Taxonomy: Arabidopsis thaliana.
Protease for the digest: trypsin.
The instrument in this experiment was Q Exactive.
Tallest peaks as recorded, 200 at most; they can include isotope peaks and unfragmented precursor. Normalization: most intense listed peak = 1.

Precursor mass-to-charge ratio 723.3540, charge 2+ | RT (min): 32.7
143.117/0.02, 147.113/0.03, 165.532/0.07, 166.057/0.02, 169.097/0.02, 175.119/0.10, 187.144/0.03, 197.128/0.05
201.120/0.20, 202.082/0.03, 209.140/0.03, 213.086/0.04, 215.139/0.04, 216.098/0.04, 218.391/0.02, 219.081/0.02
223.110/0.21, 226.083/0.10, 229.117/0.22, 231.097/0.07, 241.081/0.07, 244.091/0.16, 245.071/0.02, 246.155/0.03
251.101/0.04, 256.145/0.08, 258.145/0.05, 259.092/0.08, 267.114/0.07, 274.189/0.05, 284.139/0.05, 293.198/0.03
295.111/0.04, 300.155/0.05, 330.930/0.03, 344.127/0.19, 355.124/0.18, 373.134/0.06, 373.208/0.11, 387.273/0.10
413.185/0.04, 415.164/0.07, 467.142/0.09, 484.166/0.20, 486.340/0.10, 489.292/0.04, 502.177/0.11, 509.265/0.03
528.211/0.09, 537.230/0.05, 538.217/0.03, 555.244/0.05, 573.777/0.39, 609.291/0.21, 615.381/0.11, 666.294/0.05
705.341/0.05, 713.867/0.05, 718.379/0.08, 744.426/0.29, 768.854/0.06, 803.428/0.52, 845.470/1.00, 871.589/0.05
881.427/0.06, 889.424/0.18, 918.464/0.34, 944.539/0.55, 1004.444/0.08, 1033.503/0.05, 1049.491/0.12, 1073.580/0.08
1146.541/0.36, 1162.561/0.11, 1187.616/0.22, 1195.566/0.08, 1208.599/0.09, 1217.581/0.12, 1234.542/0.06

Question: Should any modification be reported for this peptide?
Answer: No, none.

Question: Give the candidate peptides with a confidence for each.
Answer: {"EENEVTEEVLVR": 0.90}

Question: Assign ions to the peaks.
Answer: 175.119 is y(1), 274.189 is y(2), 387.273 is y(3), 486.340 is y(4), 615.381 is y(5), 744.426 is y(6), 845.470 is y(7), 944.539 is y(8), 1073.580 is y(9), 1187.616 is y(10), 259.092 is b(2), 373.134 is b(3), 502.177 is b(4), 241.081 is b(2)-18, 355.124 is b(3)-18, 484.166 is b(4)-18, 231.097 is a(2)

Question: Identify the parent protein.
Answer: Gamma-tubulin complex component 3 (GCP3, Q9FG37), residues 180 to 191 (not unique: other genes encoding it, 2).